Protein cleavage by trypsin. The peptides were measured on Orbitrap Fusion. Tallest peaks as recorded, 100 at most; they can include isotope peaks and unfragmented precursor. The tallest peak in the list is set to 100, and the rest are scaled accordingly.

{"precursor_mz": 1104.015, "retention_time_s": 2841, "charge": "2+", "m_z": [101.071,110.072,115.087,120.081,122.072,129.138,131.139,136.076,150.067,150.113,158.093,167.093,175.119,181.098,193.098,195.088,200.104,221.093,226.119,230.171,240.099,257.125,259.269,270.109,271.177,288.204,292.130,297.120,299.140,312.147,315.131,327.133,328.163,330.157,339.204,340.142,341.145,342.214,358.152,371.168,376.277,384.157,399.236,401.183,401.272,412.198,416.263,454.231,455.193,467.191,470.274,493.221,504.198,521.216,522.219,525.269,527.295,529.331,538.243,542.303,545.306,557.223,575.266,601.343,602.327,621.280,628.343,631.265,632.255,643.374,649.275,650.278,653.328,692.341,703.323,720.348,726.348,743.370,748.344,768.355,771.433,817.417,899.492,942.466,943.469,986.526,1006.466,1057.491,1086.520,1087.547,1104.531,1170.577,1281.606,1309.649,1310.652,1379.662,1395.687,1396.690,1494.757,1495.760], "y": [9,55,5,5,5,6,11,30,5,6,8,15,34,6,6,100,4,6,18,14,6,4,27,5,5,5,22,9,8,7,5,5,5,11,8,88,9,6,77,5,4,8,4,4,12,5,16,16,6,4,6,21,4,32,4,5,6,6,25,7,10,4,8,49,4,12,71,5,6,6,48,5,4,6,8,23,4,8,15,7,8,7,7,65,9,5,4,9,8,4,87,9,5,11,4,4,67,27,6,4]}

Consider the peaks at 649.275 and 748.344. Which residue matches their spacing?
Gap of 99.069 observed, consistent with residue mass 99.068 for valine (V).

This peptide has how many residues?
The peptide has 18 residues.

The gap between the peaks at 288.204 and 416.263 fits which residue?
The distance between the peaks is 128.059, which fits the residue mass of glutamine (Q), 128.059.

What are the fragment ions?
101.07 -> imm Q | 110.07 -> imm H | 129.14 -> reporter ion | 131.14 -> reporter ion | 136.08 -> imm Y | 158.09 -> y1-NH3 | 167.09 -> a2 | 175.12 -> y1 | 193.10 -> int(GY-CO) | 195.09 -> b2 | 200.10 -> int(AQ) | 221.09 -> int(GY) | 226.12 -> int(PQ) | 271.18 -> y2-NH3 | 288.20 -> y2 | 292.13 -> int(YQ) | 299.14 -> int(YY-CO) | 315.13 -> int(DAQ) | 327.13 -> int(YY) | 330.16 -> a3 | 339.20 -> int(PQL) | 340.14 -> b3-H2O | 341.15 -> b3-H2O isotope | 358.15 -> b3 | 384.16 -> int(GYY) | 399.24 -> y3-NH3 | 416.26 -> y3 | 454.23 -> int(PQLD) | 455.19 -> int(YYQ) | 493.22 -> a4 | 521.22 -> b4 | 522.22 -> b4 isotope | 525.27 -> int(PQLDA) | 527.30 -> y4-H2O | 545.31 -> y4 | 621.28 -> a5 | 628.34 -> y5-CH4SO | 631.27 -> b5-H2O | 649.28 -> b5 | 650.28 -> b5 isotope | 653.33 -> int(PQLDAQ) | 692.34 -> y5 | 720.35 -> a6 | 743.37 -> y6-CH4SO | 748.34 -> b6 | 942.47 -> y8-CH4SO | 943.47 -> y8-CH4SO isotope | 1006.47 -> y8 | 1057.49 -> y9-CH4SO | 1170.58 -> y10-CH4SO | 1395.69 -> y12-CH4SO | 1396.69 -> y12-CH4SO isotope | 1494.76 -> y13-CH4SO | 1495.76 -> y13-CH4SO isotope

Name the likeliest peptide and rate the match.
#1 HGYYQVPQLDAQDM[Oxidation]EQLR (99%)

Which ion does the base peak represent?
m/z 195.088 represents b2, namely the first 2 residues (HG), charge 1+.

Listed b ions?
b2, b3, b4, b5 and b6.

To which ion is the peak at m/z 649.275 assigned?
At m/z 649.275: b5, corresponding to the first 5 residues (HGYYQ), charge 1+.

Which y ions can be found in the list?
y1, y2, y3, y4, y5 and y8.